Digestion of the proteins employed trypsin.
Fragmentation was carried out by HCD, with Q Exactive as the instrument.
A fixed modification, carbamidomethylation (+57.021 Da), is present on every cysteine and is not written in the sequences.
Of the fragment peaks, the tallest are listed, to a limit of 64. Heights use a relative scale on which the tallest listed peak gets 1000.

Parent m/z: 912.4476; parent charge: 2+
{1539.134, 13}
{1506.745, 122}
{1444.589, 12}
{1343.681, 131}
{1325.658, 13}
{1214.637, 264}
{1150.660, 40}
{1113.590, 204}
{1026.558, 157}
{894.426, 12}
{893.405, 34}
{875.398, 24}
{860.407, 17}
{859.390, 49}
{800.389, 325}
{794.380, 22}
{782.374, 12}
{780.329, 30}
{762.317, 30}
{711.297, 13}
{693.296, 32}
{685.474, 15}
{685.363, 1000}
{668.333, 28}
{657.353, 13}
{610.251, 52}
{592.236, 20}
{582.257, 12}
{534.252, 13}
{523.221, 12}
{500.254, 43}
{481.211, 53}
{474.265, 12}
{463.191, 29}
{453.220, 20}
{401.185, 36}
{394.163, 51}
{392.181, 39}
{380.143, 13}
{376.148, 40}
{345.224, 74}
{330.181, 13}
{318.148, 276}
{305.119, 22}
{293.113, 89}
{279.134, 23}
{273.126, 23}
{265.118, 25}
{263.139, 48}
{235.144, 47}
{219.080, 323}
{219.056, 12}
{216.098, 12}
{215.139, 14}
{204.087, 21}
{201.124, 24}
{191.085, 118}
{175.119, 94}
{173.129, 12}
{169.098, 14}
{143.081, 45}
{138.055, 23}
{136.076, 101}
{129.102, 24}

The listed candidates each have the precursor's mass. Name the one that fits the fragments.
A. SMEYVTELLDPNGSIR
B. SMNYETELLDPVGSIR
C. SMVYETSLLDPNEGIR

Choice C (SMVYETSLLDPNEGIR).

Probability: 99%
What each peak is:
  136.076 imm Y
  173.129 internal SL-CO
  175.119 y1
  191.085 a2
  201.124 internal SL
  219.080 b2
  235.144 internal VY-CO
  263.139 internal VY
  265.118 internal YE-CO
  293.113 internal YE
  318.148 b3
  345.224 y3
  376.148 internal YET-H2O
  392.181 internal VYE
  394.163 internal YET
  453.220 a4
  474.265 y4
  481.211 b4
  523.221 internal MVYE
  582.257 a5
  610.251 b5
  668.333 y6-NH3
  685.363 y6
  693.296 b6-H2O
  711.297 b6
  780.329 b7-H2O
  782.374 y7-H2O
  800.389 y7
  893.405 b8-H2O
  1026.558 y9
  1113.590 y10
  1214.637 y11
  1325.658 y12-H2O
  1343.681 y12
  1506.745 y13